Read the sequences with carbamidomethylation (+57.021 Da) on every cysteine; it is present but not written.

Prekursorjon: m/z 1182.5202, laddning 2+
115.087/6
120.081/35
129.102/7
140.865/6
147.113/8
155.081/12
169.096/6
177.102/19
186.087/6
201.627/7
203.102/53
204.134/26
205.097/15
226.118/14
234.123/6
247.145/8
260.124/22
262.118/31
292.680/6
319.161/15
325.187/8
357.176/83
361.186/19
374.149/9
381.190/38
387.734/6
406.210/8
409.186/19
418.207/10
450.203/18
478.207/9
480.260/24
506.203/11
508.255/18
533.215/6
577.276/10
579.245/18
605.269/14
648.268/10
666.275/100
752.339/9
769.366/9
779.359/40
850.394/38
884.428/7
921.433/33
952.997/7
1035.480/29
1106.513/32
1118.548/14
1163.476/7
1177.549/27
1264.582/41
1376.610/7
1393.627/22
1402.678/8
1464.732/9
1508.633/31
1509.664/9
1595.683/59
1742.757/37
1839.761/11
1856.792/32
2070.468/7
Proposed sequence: GFGFVNFSDESAANAAISEMDGK, probability 0.99
PTMs: none | Chemical formula: C102H150N26O37S | Theoretical neutral mass: 2363.0376 Da | Share of listed intensity explained: 70% | Bonds covered: 20 of 22
Peak labels:
115.087/6 (?)
120.081/35 (imm(F))
129.102/7 (y1-H2O)
140.865/6 (?)
147.113/8 (y1)
155.081/12 (?)
169.096/6 (?)
177.102/19 (a2)
186.087/6 (AN internal)
201.627/7 (?)
203.102/53 (?)
204.134/26 (y2)
205.097/15 (b2)
226.118/14 (?)
234.123/6 (a3)
247.145/8 (FV internal)
260.124/22 (?)
262.118/31 (b3)
292.680/6 (?)
319.161/15 (y3)
325.187/8 (?)
357.176/83 (?)
361.186/19 (FVN internal)
374.149/9 (?)
381.190/38 (a4)
387.734/6 (?)
406.210/8 (?)
409.186/19 (b4)
418.207/10 (GFVN internal)
450.203/18 (y4)
478.207/9 (?)
480.260/24 (a5)
506.203/11 (?)
508.255/18 (b5)
533.215/6 (?)
577.276/10 (?)
579.245/18 (y5)
605.269/14 (b6-NH3)
648.268/10 (y6-H2O)
666.275/100 (y6)
752.339/9 (b7-NH3)
769.366/9 (b7)
779.359/40 (y7)
850.394/38 (y8)
884.428/7 (?)
921.433/33 (y9)
952.997/7 (?)
1035.480/29 (y10)
1106.513/32 (y11)
1118.548/14 (?)
1163.476/7 (?)
1177.549/27 (y12)
1264.582/41 (y13)
1376.610/7 (y14-NH3)
1393.627/22 (y14)
1402.678/8 (?)
1464.732/9 (?)
1508.633/31 (?)
1509.664/9 (?)
1595.683/59 (y16)
1742.757/37 (y17)
1839.761/11 (y18-NH3)
1856.792/32 (y18)
2070.468/7 (?)

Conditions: Sample details: organism: Brassica napus; material: rapeseed protein isolate; extract: alkaline extraction, acid precipitation, soluble at pH 7.2, ultrafiltration 3 kDa. The proteins were cleaved with trypsin. Spectra were recorded on Orbitrap Exploris 480 using HCD fragmentation.